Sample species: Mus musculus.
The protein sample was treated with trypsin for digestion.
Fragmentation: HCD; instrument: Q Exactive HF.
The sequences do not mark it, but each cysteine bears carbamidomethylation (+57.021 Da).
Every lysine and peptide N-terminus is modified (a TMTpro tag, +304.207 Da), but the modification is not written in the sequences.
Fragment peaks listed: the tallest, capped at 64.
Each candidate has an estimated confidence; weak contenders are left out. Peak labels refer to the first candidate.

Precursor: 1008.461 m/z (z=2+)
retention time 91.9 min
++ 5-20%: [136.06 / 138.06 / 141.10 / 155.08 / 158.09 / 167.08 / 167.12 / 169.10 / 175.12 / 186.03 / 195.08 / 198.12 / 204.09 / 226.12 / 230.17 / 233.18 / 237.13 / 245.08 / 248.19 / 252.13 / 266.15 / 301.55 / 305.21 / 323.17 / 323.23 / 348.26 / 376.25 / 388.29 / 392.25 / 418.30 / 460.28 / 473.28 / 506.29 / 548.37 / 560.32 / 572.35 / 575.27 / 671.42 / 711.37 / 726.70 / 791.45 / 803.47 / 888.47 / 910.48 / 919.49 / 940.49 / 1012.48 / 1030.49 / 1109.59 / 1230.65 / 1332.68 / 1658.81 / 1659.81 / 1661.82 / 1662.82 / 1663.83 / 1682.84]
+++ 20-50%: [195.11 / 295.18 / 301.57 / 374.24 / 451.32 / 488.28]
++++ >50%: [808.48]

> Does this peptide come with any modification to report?
Yes: phosphorylation on S1 and phosphorylation on S5.

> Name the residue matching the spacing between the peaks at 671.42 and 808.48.
The two peaks differ by 137.06; this matches histidine (H), residue mass 137.06.

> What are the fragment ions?
y1 +R 175.12, y4 +GQI 473.28, y5 +V 572.35, y6 +V 671.42, y7 +H 808.48, y9 +WD 1109.59, y1-NH3 158.09, y7-NH3 791.45, y12-H3PO4 1332.68, b2-H3PO4 488.28, intact tag 305.21

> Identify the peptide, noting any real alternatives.
S(+79.97)NPGS(+79.97)WDHVVGQIR
Confidence: 99%
Close rivals: nothing close

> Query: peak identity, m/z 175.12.
The ion at m/z 175.12 is y1, corresponding to the last residue (R), charge 1+.